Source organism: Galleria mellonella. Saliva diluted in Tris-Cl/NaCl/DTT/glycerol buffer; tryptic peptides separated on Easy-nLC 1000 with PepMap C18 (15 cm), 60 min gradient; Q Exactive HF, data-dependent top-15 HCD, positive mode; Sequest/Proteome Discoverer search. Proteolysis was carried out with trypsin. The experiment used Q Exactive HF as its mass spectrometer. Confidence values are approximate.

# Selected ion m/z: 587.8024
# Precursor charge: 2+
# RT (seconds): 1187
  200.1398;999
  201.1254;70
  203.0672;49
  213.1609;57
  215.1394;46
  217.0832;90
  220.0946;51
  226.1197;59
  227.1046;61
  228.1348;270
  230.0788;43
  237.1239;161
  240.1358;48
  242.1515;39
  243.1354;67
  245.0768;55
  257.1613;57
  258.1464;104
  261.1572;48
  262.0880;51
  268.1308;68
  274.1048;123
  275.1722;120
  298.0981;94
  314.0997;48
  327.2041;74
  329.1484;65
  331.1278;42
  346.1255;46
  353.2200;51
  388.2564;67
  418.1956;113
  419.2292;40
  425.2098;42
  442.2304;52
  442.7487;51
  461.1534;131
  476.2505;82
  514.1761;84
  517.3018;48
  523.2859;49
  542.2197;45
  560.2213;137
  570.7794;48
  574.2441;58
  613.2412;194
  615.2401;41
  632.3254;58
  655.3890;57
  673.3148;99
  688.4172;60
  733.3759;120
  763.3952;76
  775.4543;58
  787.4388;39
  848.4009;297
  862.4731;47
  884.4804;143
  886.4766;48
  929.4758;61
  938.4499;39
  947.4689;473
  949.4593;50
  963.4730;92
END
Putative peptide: NIVDTDEIQK 99%
Modifications: none
Molecular formula: C49H83N13O20
Precursor error: +2.1 ppm
Share of listed intensity explained: 52%
Backbone bonds with an ion: 7 of 9
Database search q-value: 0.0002
Source protein: LOW QUALITY PROTEIN: protein artichoke-like (LOC113512725, A0A6J1WF46)
Position in protein: 932-941
Organism: Galleria mellonella
Precursor neutral mass: 1173.590 Da
Ion assignments: 200.1398 = a2, 213.1609 = IV internal, 215.1394 = EI-CO internal, 217.0832 = DT internal, 228.1348 = b2, 242.1515 = IQ internal, 243.1354 = EI internal, 245.0768 = DE internal, 257.1613 = y2-H2O, 258.1464 = y2-NH3, 275.1722 = y2, 327.2041 = b3, 346.1255 = TDE internal, 388.2564 = y3, 442.2304 = b4, 461.1534 = DTDE internal, 517.3018 = y4, 632.3254 = y5, 733.3759 = y6, 848.4009 = y7, 947.4689 = y8